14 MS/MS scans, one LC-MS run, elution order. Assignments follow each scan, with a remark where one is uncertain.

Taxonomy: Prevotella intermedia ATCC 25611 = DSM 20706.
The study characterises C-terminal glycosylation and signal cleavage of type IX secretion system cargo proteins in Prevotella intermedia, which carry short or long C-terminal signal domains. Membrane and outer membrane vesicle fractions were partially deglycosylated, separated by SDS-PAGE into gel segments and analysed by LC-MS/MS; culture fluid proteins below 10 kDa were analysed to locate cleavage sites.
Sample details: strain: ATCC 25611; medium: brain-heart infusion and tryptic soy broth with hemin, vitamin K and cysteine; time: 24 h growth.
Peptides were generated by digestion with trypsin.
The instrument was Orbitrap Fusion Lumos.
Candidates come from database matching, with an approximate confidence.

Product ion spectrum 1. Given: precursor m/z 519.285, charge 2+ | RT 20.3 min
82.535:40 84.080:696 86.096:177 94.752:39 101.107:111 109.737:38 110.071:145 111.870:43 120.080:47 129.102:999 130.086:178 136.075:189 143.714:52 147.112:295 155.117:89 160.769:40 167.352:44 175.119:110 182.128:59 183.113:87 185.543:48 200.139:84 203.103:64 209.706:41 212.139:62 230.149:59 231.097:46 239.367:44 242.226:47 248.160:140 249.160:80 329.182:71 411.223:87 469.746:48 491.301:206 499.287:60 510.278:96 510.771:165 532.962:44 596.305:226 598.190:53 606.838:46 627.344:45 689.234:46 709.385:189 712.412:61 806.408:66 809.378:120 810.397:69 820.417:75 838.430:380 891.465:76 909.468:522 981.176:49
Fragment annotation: 147.112: y1 +K, 248.160: y2 +T, 411.223: y3 +Y, 596.305: y5 +GQ, 709.385: y6 +I, 838.430: y7 +E, 909.468: y8 +A, 200.139: b2 +KA, 329.182: b3 +E, 499.287: b5 +IG, 627.344: b6 +Q, 891.465: b8 +YT, 129.102: y1-H2O, 130.086: y1-NH3, 230.149: y2-H2O, 820.417: y7-H2O, 182.128: b2-H2O, 183.113: b2-NH3, 101.107: a1, 510.278: parent-H2O 2+, 510.771: parent-NH3 2+, 84.080: imm K-NH3, 86.096: imm L/I, 136.075: imm Y
Match: KAEIGQYTK
Confidence: 0.75

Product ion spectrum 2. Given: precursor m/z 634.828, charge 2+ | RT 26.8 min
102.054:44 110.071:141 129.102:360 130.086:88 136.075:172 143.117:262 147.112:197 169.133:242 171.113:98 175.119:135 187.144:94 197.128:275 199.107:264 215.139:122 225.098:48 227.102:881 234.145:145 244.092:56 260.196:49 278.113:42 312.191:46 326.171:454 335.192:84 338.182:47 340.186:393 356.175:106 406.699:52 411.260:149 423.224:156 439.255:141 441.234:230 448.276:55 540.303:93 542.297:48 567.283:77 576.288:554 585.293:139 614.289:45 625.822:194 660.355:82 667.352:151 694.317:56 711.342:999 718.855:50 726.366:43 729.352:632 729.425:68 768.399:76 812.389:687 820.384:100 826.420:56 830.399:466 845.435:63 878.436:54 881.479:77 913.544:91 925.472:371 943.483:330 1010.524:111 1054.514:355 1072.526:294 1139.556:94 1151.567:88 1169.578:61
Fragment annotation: 147.112: y1 +K, 234.145: y2 +S, 335.192: y3 +T, 448.276: y4 +I, 726.366: y6 +YD, 1139.556: y10, 542.297: b5, 820.384: b7 +YD, 129.102: y1-H2O, 130.086: y1-NH3, 625.822: parent-NH3 2+, 136.075: imm Y
Match: KGQDLYDITSK as its M+1 isotope
Confidence: 0.80

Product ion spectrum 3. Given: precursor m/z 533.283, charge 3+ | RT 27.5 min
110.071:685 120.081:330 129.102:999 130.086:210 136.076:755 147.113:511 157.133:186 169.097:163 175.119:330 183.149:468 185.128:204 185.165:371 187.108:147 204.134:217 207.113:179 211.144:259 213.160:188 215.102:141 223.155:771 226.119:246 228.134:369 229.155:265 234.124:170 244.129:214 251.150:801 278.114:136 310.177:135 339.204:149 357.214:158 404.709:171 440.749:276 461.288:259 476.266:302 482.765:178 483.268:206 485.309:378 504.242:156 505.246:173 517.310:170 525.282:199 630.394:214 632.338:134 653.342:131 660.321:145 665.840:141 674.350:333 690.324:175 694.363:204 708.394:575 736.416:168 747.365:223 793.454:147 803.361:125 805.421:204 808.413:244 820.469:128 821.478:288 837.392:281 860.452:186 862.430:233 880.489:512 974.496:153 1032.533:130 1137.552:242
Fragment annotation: no assignments
Match: unknown

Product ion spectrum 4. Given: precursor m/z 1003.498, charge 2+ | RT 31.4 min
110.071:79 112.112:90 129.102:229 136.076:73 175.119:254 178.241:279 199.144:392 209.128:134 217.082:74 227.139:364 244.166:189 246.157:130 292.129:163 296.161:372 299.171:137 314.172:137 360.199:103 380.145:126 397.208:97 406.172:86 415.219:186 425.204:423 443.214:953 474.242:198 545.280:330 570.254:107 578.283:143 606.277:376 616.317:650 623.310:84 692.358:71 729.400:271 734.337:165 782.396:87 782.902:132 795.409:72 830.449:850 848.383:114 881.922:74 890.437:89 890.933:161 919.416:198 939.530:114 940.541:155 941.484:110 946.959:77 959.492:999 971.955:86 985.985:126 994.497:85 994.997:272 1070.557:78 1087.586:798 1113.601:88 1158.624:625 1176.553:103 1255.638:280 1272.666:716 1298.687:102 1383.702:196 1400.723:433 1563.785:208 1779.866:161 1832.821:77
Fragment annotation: 175.119: y1 +R, 246.157: y2 +A, 360.199: y3 +N, 474.242: y4 +N, 545.280: y5 +A, 616.317: y6 +A, 729.400: y7 +I, 830.449: y8 +T, 959.492: y9 +E, 1087.586: y10 +K, 1158.624: y11 +A, 1272.666: y12 +N, 1400.723: y13 +Q, 1563.785: y14 +Y, 782.396: y14 2+, 1779.866: y16 +SE, 890.437: y16 2+, 227.139: b2 +(+26.02)-LS, 314.172: b3 +S, 443.214: b4 +E, 606.277: b5 +Y, 734.337: b6 +Q, 848.383: b7 +N, 919.416: b8 +A, 1176.553: b10 +KE, 941.484: y9-H2O, 1070.557: y10-NH3, 1255.638: y12-NH3, 1383.702: y13-NH3, 692.358: y13-NH3 2+, 881.922: y16-NH3 2+, 209.128: b2-H2O, 296.161: b3-H2O, 425.204: b4-H2O, 112.112: a1, 199.144: a2, 415.219: a4, 578.283: a5, 994.497: parent-H2O 2+, 994.997: parent-NH3 2+, 217.082: int SE, 292.129: int YQ, 380.145: int SEY, 406.172: int YQN, 136.076: imm Y, 782.902: y14 2+ isotope, 890.933: y16 2+ isotope
Match: (+26.02)-LSSEYQNAKETIAANNAR
Confidence: 0.90
Bond coverage: 16 of 17
Order not shown by the fragments: L1-S2

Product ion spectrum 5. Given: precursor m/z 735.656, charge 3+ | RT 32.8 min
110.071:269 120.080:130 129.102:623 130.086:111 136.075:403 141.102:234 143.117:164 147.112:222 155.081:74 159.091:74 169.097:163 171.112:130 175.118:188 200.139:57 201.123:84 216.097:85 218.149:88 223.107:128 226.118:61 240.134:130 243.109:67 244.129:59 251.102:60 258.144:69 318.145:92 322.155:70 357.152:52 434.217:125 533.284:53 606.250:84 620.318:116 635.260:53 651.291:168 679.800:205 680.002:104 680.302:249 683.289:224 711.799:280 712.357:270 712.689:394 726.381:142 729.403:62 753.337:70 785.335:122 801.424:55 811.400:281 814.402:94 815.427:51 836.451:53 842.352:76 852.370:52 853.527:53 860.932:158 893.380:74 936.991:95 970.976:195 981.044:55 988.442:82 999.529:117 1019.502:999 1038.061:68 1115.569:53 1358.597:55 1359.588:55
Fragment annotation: 175.118: y1 +R, 434.217: y3 +C(+57.02)V, 533.284: y4 +V, 620.318: y5 +S, 814.402: y7 +GH, 606.250: y10 2+ +M(+31.99)SM(+15.99), 683.289: y12 2+ +PG, 711.799: y13 2+ +G, 785.335: y14 2+ +F, 842.352: y15 2+ +N, 171.112: b2 +GL, 258.144: b3 +S, 651.291: y12-CH4SO 2+, 1358.597: y13-CH4SO, 679.800: y13-CH4SO 2+, 753.337: y14-CH4SO 2+, 240.134: b3-H2O, 143.117: a2, 110.071: imm H, 120.080: imm F, 136.075: imm Y, 680.302: y13-CH4SO 2+ isotope
Match: GLSYTNFGPGM(+31.99)SM(+15.99)GHSVC(+57.02)VR
Confidence: 0.85
Bond coverage: 12 of 19
Order not shown by the fragments: G1-L2, Y4-T5, P9-G10, M11-M13, G14-H15, C18-V19

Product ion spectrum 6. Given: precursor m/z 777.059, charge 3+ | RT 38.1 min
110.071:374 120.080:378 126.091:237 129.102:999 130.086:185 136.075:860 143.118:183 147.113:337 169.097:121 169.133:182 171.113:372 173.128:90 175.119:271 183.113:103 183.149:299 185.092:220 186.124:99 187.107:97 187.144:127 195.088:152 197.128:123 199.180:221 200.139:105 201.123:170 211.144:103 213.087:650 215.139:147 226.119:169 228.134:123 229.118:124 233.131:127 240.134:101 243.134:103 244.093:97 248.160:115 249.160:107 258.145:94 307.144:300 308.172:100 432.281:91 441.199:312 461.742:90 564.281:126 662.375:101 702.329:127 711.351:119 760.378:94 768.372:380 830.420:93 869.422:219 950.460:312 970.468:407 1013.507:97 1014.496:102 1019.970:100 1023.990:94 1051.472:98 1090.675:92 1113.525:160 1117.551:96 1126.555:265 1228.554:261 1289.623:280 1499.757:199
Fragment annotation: 147.113: y1 +K, 307.144: y2 +C(+57.02), 564.281: y5 +GSL, 711.351: y6 +F, 768.372: y7 +G, 869.422: y8 +T, 970.468: y9 +T, 1126.555: y11 +GV, 1289.623: y12 +Y, 1499.757: y14 +PI, 702.329: b6, 830.420: b7 +K, 129.102: y1-H2O, 130.086: y1-NH3, 240.134: int GVT-H2O, 258.145: int GVT, 120.080: imm F, 136.075: imm Y
Match: KIETS(+27.99)DKPIYGVTTGFGSLC(+57.02)K
Confidence: 0.35
Lower-ranked matches: KIET(+27.99)SDKPIYGVTTGFGSLC(+57.02)K (confidence 0.30); K(+27.99)IETSDKPIYGVTTGFGSLC(+57.02)K (confidence 0.20)
Same sequence; the site is what is uncertain.

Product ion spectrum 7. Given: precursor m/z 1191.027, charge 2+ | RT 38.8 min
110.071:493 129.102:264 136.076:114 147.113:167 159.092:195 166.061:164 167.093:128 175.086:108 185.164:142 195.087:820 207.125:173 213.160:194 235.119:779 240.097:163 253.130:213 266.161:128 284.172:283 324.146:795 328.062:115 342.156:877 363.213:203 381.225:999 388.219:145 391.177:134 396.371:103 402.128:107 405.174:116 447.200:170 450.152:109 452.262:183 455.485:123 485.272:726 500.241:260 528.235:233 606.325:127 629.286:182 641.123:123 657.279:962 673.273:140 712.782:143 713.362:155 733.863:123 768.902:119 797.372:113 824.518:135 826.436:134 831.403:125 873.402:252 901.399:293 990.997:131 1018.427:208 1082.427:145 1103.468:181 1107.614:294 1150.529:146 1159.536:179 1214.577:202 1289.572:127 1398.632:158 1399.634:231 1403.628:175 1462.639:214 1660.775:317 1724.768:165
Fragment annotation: 147.113: y1 +K, 284.172: y2 +H, 381.225: y3 +P, 452.262: y4 +A, 831.403: y7 +SEY, 1724.768: y14, 195.087: b2 +HG, 342.156: b3 +F, 528.235: b4 +W, 657.279: b5 +E, 901.399: b7 +PF, 1103.468: b8 +W(+15.99), 1289.572: b10 +SV, 1403.628: b11 +N, 129.102: y1-H2O, 266.161: y2-H2O, 363.213: y3-H2O, 1214.577: y11-CH4SO, 1462.639: y12-H2O, 1660.775: y14-CH4SO, 324.146: b3-H2O, 167.093: a2, 500.241: a4, 629.286: a5, 873.402: a7, 207.125: int PH-CO, 235.119: int PH, 391.177: int GFW, 447.200: int PFW(+15.99), 110.071: imm H, 136.076: imm Y, 159.092: imm W
Match: HGFWEPFW(+15.99)SVNM(+15.99)SEYAPHK
Confidence: 0.75

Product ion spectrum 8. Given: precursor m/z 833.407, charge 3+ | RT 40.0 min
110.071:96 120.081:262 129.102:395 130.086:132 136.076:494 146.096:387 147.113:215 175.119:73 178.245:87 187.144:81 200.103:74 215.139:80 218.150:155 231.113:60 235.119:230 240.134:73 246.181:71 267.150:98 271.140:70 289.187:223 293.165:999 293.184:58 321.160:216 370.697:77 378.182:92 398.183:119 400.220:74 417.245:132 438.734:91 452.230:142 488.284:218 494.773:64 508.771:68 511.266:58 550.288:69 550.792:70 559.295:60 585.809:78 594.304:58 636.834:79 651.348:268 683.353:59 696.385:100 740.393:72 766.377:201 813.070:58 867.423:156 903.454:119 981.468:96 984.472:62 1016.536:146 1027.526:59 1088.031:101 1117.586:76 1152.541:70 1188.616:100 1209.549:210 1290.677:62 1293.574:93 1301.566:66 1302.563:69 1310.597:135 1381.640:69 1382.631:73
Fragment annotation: 147.113: y1 +K, 218.150: y2 +A, 289.187: y3 +A, 417.245: y4 +Q, 488.284: y5 +A, 651.348: y6 +Y, 766.377: y7 +D, 867.423: y8 +T, 981.468: y9 +N, 1152.541: y11 +GN, 1209.549: y12 +G, 1310.597: y13 +T, 1381.640: y14 +A, 321.160: b2 +(+26.02)-FF, 378.182: b3 +G, 740.393: b6 +KPH, 370.697: b6 2+, 903.454: b7 +Y, 452.230: b7 2+, 1016.536: b8 +L, 508.771: b8 2+, 1117.586: b9 +T, 559.295: b9 2+, 1188.616: b10 +A, 129.102: y1-H2O, 130.086: y1-NH3, 400.220: y4-NH3, 1293.574: y13-NH3, 550.288: b9-H2O 2+, 585.809: b10-H2O 2+, 146.096: a1, 293.165: a2, 187.144: int LT-CO, 200.103: int AQ, 215.139: int LT, 235.119: int PH, 271.140: int AQA, 398.183: int PHY, 511.266: int PHYL, 683.353: int PHYLTA, 110.071: imm H, 120.081: imm F, 136.076: imm Y, 550.792: b9-H2O 2+ isotope
Match: (+26.02)-FFGKPHYLTATGGNNTDYAQAAK
Confidence: 0.85
Bond coverage: 18 of 22
From protein: Uncharacterized protein (CTI18_03575, A0A2G8IAC2)
Organism: Prevotella intermedia
Order not shown by the fragments: F1-F2, K4-H6, G13-N14

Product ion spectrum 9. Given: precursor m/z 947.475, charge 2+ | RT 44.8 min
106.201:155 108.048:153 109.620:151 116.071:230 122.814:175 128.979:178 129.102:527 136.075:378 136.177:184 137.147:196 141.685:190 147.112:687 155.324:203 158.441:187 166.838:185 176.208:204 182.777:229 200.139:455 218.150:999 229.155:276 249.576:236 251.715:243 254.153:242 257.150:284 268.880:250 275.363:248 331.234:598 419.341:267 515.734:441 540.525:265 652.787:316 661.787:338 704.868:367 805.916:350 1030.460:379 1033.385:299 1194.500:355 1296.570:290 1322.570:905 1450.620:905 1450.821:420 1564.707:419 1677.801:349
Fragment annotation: 147.112: y1 +K, 218.150: y2 +A, 331.234: y3 +I, 704.868: y11 2+, 257.150: b2 +(+42.01)-TL, 1030.460: b8, 515.734: b8 2+, 1322.570: b10 +YE, 661.787: b10 2+, 1450.620: b11 +Q, 129.102: y1-H2O, 200.139: y2-H2O, 652.787: b10-H2O 2+, 116.071: a1, 229.155: a2, 136.075: imm Y
Match: (+42.01)-TLNDMRQEYEQLIAK
Confidence: 0.55

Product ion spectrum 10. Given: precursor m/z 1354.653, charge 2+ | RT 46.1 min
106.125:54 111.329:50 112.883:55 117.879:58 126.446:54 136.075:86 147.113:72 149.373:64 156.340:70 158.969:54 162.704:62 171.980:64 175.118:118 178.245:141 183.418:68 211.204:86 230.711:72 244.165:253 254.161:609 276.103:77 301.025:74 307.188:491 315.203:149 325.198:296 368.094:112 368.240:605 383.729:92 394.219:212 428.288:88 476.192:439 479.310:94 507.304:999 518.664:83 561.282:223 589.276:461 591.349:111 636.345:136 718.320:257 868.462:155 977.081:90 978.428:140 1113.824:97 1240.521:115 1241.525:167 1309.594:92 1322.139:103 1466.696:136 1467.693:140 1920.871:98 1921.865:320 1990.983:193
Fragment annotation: 147.113: y1 +K, 244.165: y2 +P, 315.203: y3 +A, 428.288: y4 +I, 591.349: y5 +Y, 868.462: y8 +GGY, 1466.696: y13, 1990.983: y18, 254.161: b2 +RP, 325.198: b3 +A, 476.192: b4 +C(+47.98), 589.276: b5 +L, 718.320: b6 +E, 307.188: b3-H2O, 561.282: a5, 136.075: imm Y, 1467.693: y13 isotope
Match: RPAC(+47.98)LEPVSQISGYQYGGYYIAPK
Confidence: 0.90
Bond coverage: 12 of 23
Order not shown by the fragments: R1-P2, P7-I11, S12-Y16, G17-Y19

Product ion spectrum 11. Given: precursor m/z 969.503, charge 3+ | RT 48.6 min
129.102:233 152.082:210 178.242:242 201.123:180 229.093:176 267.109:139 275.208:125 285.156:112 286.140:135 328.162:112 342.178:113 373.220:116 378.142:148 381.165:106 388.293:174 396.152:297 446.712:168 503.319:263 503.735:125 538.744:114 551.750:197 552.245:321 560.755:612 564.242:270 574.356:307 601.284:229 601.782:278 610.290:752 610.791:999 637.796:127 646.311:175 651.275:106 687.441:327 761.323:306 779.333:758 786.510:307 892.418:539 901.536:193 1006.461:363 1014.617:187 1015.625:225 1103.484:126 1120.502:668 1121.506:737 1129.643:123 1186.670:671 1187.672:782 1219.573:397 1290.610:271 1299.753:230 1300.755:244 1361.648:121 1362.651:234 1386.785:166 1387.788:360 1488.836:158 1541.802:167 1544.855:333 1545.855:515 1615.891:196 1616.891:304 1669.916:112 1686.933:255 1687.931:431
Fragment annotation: no assignments
Match: not identified

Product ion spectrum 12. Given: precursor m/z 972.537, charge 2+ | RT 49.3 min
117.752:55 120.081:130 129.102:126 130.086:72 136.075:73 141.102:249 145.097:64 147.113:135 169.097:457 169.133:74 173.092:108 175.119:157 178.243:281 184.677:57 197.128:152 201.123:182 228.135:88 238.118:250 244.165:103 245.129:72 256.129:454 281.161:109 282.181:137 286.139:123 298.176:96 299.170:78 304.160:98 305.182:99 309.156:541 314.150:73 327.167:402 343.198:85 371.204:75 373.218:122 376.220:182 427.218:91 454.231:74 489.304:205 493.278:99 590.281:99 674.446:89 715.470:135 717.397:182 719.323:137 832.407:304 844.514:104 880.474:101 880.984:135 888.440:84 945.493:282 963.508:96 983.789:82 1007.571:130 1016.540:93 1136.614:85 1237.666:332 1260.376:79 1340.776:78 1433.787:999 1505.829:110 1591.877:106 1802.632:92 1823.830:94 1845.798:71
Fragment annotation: 147.113: y1 +K, 305.182: y3 +GT, 376.220: y4 +A, 489.304: y5 +I, 715.470: y7 +LI, 844.514: y8 +E, 1007.571: y9 +Y, 1136.614: y10 +E, 1237.666: y11 +T, 1433.787: y13 +PV, 717.397: y13 2+, 880.474: y17 2+, 282.181: b3 +IAP, 129.102: y1-H2O, 130.086: y1-NH3, 493.278: b6-H2O, 238.118: int PAS-H2O, 256.129: int PAS, 298.176: int PVT, 327.167: int APAS, 343.198: int IAGT, 427.218: int PVTE, 590.281: int PVTEY, 719.323: int PVTEYE, 136.075: imm Y, 880.984: y17 2+ isotope
Match: IAPASAPVTEYELIIAGTK
Confidence: 0.99
Bond coverage: 12 of 18
Order not shown by the fragments: I1-A2, A4-A6, P7-V8, G17-T18

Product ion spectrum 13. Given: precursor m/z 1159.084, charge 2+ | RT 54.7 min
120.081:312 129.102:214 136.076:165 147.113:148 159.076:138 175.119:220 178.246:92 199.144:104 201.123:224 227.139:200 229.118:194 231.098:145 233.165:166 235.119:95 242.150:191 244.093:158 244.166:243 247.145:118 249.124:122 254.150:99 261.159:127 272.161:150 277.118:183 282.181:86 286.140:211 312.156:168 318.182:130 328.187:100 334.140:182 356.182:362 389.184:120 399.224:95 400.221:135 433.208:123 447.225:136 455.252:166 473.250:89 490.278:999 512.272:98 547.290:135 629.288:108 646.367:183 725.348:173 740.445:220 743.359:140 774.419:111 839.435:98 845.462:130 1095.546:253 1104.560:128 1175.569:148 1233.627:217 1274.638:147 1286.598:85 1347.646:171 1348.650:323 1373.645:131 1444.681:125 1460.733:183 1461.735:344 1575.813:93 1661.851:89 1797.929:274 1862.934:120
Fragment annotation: 175.119: y1 +R, 490.278: y4 +PFA, 646.367: y6 +GV, 774.419: y7 +Q, 845.462: y8 +A, 1104.560: y10 +C(+57.02)V, 1347.646: y12 +DQ, 1460.733: y13 +I, 1373.645: b12, 473.250: y4-NH3, 129.102: a1, 254.150: int GVP, 120.081: imm F
Match: (+43.01)-LAEVSNSIIDQC(+57.02)VAQGVPFAR
Confidence: 0.35

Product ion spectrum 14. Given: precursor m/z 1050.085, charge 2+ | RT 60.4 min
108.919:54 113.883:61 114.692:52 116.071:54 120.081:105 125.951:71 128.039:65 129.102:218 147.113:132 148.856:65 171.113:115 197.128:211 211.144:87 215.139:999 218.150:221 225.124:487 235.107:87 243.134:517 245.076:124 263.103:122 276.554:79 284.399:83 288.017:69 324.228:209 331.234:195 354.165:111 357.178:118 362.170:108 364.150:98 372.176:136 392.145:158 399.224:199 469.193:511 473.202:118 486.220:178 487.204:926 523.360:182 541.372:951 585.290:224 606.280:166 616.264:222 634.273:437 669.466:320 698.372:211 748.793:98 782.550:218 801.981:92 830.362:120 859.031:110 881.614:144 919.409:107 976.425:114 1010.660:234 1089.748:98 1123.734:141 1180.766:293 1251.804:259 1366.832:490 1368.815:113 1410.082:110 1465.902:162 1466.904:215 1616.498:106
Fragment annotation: 147.113: y1 +K, 218.150: y2 +A, 331.234: y3 +I, 541.372: y5 +PI, 669.466: y6 +K, 782.550: y7 +L, 881.614: y8 +V, 1010.660: y9 +E, 1180.766: y11 +GI, 1251.804: y12 +A, 1366.832: y13 +D, 1465.902: y14 +V, 243.134: b2 +(+42.01)-TV, 372.176: b3 +E, 487.204: b4 +D, 634.273: b5 +F, 919.409: b8 +VDA, 976.425: b9 +G, 129.102: y1-H2O, 225.124: b2-H2O, 354.165: b3-H2O, 469.193: b4-H2O, 616.264: b5-H2O, 830.362: b7-H2O, 116.071: a1, 215.139: a2, 606.280: a5, 171.113: int GI, 211.144: int PI, 235.107: int DF-CO, 245.076: int ED, 263.103: int DF, 324.228: int PII, 357.178: int DAGI, 362.170: int DFV, 392.145: int EDF, 399.224: int GIEV, 120.081: imm F, 1466.904: y14 isotope
Match: (+42.01)-TVEDFVDAGIEVLKPIIAK
Confidence: 0.90
Bond coverage: 16 of 18
Order not shown by the fragments: T1-V2, P15-I16